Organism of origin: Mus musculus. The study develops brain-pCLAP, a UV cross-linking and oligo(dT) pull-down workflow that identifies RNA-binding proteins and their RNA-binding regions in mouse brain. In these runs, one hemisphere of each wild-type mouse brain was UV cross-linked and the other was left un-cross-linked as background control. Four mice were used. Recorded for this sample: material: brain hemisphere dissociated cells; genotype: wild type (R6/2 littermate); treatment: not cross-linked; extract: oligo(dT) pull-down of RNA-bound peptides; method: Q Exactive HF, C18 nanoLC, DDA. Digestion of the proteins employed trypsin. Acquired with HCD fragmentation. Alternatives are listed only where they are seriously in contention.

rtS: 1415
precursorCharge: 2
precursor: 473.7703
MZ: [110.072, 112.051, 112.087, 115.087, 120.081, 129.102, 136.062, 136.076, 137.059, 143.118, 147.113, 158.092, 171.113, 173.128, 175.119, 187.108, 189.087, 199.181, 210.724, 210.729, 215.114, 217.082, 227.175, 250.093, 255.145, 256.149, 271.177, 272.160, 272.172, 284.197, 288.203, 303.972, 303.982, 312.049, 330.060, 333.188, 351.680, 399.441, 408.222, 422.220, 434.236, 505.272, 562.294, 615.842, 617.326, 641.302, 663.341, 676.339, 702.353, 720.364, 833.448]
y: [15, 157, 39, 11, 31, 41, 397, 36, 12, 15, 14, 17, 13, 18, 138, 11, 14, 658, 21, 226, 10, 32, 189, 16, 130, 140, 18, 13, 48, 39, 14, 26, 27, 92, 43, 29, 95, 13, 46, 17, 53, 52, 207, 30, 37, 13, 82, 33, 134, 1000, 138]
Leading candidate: LLGTGATTGR
P(correct): 0.99
Mods: none; Theoretical neutral mass: 945.5243 Da; Share of listed intensity explained: 63%; Cleavages seen: 8 of 9; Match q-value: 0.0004; Observed mass: 945.526 Da; Residues the ladder does not order: T8-G9
Annotation:
y8: 720.36
a2: 199.18
y6: 562.29
b2: 227.18
y1: 175.12
y9: 833.45
y8-H2O: 702.35
y8-H2O^2+: 351.68
y7: 663.34
y4: 434.24
y5: 505.27
y9-H2O^2+: 408.22
b3: 284.20
R-NH3 immonium: 112.09
y3: 333.19
y1-NH3: 158.09
int(LG-CO): 143.12
int(LG): 171.11
int(LGT): 272.16
y2-NH3: 215.11